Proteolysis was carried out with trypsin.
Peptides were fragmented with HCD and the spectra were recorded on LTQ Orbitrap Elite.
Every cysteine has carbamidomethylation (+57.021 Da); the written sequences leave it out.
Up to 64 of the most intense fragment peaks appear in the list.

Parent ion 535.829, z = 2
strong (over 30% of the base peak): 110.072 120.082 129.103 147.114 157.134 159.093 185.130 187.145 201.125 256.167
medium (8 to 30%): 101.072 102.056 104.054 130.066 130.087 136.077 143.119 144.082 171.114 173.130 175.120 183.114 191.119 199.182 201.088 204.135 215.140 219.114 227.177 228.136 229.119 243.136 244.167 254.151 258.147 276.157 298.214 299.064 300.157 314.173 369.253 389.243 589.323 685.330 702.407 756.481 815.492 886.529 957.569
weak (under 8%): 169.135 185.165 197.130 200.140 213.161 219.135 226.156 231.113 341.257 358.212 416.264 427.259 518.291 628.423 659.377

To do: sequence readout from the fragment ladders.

At charge 2+, a precursor m/z of 535.829 gives a neutral mass of 1069.643 Da.

Reading from the C-terminal end, the y series starts at water plus a proton (19.018):
y1 147.114: +128.096 = K
y2 276.157: +129.043 = E
y3 389.243: +113.086 = L/I
y5 589.323: +200.080 = a gap (could be A + E, in either order)
y6 702.407: +113.084 = L/I
y7 815.492: +113.085 = L/I
y8 886.529: +71.037 = A
y9 957.569: +71.040 = A
Step from the last y ion to MH+: 113.08 = L/I

Starting from a proton (1.007), the b series reads from the N-terminus:
b2 185.130: +184.123 = a gap (could be A + L/I, in either order)
b3 256.167: +71.037 = A
b4 369.253: +113.086 = L/I

Combined: LAALL[gap 200.080]LEK. These steps give only the mass of each gap. L = Leu or Ile.

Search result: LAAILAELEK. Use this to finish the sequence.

200.080 = AE (calculated 200.080)
The peptide's calculated mass is 1069.638 Da.

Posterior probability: 0.99
Ion assignments:
102.06: imm E
129.10: y1-H2O
130.09: y1-NH3
147.11: y1
157.13: a2
185.13: b2
256.17: b3
258.15: y2-H2O
276.16: y2
298.21: internal AIL
314.17: internal LAE
341.26: a4
369.25: b4
389.24: y3
427.26: internal ILAE
589.32: y5
702.41: y6
815.49: y7
886.53: y8
957.57: y9